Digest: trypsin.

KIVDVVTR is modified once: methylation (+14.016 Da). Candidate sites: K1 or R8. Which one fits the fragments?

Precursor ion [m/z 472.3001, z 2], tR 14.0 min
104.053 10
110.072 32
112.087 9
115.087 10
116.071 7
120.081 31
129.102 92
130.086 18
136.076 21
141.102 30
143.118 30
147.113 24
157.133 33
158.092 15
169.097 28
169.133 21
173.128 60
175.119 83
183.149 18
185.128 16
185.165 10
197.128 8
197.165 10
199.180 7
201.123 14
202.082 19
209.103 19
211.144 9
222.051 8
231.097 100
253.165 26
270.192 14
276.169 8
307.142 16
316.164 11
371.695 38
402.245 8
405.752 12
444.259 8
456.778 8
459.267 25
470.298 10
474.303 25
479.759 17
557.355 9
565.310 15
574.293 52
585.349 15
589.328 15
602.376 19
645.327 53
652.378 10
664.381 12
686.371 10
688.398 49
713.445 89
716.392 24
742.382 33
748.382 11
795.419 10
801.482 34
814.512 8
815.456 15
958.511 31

Ion evidence (y(1) at 175.119, y(6) at 688.398 and y(7) at 801.482) fits K1, not R8. Modification site K1, peptide K[Methyl]IVDVVTR.

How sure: fairly confident
Peak assignments: immonium R-NH3 = 112.09 | y(1)-NH3 = 158.09 | y(1) = 175.12 | y(2) = 276.17 | b(4) = 470.30 | y(4) = 474.30 | y(5) = 589.33 | y(6) = 688.40 | y(7) = 801.48